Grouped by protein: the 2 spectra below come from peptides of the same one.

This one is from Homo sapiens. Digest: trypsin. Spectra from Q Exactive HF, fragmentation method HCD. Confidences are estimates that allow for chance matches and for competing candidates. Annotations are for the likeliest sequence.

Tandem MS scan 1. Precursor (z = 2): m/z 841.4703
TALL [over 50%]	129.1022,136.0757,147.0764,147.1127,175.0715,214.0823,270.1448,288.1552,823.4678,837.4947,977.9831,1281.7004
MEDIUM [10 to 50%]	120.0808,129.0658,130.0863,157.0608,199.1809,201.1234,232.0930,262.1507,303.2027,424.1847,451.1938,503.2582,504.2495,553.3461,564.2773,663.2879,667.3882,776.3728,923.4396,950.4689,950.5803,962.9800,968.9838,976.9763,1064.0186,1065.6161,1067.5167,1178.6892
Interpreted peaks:
m/z 270.1448: b(3)-H2O
m/z 288.1552: b(3)
m/z 837.4947: y(8)
m/z 1281.7004: y(12)
m/z 129.1022: y(1)-H2O
m/z 147.0764: a(2)
m/z 175.0715: b(2)
m/z 147.1127: y(1)
m/z 1178.6892: y(11)
m/z 950.5803: y(9)
m/z 157.0608: b(2)-H2O
m/z 201.1234: internal-SL
m/z 130.0863: y(1)-NH3
m/z 303.2027: y(3)
m/z 504.2495: b(5)
m/z 553.3461: y(5)
m/z 667.3882: y(6)
Likeliest peptide: SSLLCLDLGLNHIGVK
Est. probability: 99%

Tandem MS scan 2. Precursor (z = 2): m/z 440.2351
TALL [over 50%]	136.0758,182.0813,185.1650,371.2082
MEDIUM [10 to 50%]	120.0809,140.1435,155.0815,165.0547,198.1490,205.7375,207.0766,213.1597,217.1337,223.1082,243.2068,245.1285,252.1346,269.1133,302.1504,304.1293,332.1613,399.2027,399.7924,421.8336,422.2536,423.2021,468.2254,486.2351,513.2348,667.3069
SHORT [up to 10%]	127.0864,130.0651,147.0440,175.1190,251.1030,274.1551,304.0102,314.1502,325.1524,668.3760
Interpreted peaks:
m/z 185.1650: a(2)
m/z 182.0813: y(1)
m/z 136.0758: Imm-Y
m/z 120.0809: Imm-F
m/z 269.1133: y(2)
m/z 217.1337: internal-PF-CO
m/z 155.0815: internal-PG
m/z 399.2027: internal-PGPF
m/z 213.1597: b(2)
m/z 245.1285: internal-PF
m/z 667.3069: y(6)
m/z 252.1346: internal-PGP
m/z 486.2351: internal-PGPFS
m/z 332.1613: internal-PFS
m/z 302.1504: internal-GPF
m/z 513.2348: y(4)
m/z 314.1502: internal-PFS-H2O
m/z 251.1030: y(2)-H2O
m/z 127.0864: internal-PG-CO
Likeliest peptide: VLPGPFSY
Est. probability: 95%

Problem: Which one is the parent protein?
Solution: NACHT, LRR and PYD domains-containing protein 2 (NLRP2, Q9NX02).

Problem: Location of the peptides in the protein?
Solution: VLPGPFSY (200-207), SSLLCLDLGLNHIGVK (925-940).

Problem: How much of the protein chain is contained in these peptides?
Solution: 24/1062 residues (2%).